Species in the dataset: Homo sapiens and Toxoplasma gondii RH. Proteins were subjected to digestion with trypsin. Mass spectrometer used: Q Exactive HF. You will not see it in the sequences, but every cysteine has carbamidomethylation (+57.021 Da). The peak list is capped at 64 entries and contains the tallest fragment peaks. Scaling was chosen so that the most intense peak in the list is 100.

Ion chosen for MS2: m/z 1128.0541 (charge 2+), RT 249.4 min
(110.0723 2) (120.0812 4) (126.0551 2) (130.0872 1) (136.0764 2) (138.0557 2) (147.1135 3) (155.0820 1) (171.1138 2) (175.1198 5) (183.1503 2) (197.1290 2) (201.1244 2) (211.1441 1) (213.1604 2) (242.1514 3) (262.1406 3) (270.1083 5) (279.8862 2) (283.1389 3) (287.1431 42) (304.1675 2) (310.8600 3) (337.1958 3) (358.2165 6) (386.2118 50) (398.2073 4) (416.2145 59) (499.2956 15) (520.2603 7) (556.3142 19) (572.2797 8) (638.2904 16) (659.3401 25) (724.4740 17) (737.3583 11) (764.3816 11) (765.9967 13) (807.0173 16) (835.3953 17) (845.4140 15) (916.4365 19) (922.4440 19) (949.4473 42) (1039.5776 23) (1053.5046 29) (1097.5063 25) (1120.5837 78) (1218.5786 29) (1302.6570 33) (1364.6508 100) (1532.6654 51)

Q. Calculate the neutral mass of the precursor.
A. Mass (neutral) 2254.094 Da, computed as (m/z − 1.00728) × 2.

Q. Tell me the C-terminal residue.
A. Lysine [K].

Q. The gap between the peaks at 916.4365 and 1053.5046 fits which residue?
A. The residue matching the gap of 137.0681 is histidine (H), residue mass 137.0589.

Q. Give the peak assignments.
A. 147.1135 y1; 262.1406 y2; 416.2145 y4; 659.3401 y7; 916.4365 y10; 1053.5046 y11; 1364.6508 y14; 287.1431 b2; 386.2118 b3; 499.2956 b4; 556.3142 b5; 130.0872 y1-NH3; 398.2073 y4-H2O; 358.2165 a3; 155.0820 internal PG; 171.1138 internal LG; 197.1290 internal VP; 213.1604 internal LV; 270.1083 internal PGD; 110.0723 imm. H; 120.0812 imm. F

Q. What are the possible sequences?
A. (ac)-MLVLGSTFPDVHADASGVPGDK (99%)

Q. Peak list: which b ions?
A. b2, b3, b4 and b5.

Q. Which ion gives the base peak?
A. You are looking at y14 at m/z 1364.6508, which corresponds to the last 14 residues (PDVHADASGVPGDK), charge 1+.

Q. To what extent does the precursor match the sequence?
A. The mass error is -0.1 ppm, as the calculated m/z is 1128.0543.